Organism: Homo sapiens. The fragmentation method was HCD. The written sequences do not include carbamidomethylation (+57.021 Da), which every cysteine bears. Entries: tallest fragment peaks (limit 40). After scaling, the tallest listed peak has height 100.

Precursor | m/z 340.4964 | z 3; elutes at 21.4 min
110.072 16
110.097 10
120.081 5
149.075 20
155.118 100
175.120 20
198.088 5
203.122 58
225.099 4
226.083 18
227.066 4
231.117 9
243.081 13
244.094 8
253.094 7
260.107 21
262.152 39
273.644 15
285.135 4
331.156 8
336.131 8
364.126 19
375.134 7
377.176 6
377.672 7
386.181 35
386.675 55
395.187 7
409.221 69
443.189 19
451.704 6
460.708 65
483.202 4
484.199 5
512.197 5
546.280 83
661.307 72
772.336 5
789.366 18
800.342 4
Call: VMQDHFSR (99%)
Elemental formula: C43H66N14O13S
Bond coverage: 7 of 7
Protein's organism: Homo sapiens
Measured neutral mass: 1018.467 Da
Fragment assignments: immonium H = 110.07, immonium F = 120.08, y1 = 175.12, a2 = 203.12, internal DH-CO = 225.10, b2 = 231.12, internal QD = 244.09, internal DH = 253.09, internal MQ = 260.11, y2 = 262.15, y4 2+ = 273.64, internal HF = 285.14, y5 2+ = 331.16, internal MQD = 375.13, y6-H2O 2+ = 386.18, y6-NH3 2+ = 386.68, y6 2+ = 395.19, y3 = 409.22, y7-H2O 2+ = 451.70, y7 2+ = 460.71, internal MQDH = 512.20, y4 = 546.28, y5 = 661.31, y6-NH3 = 772.34, y6 = 789.37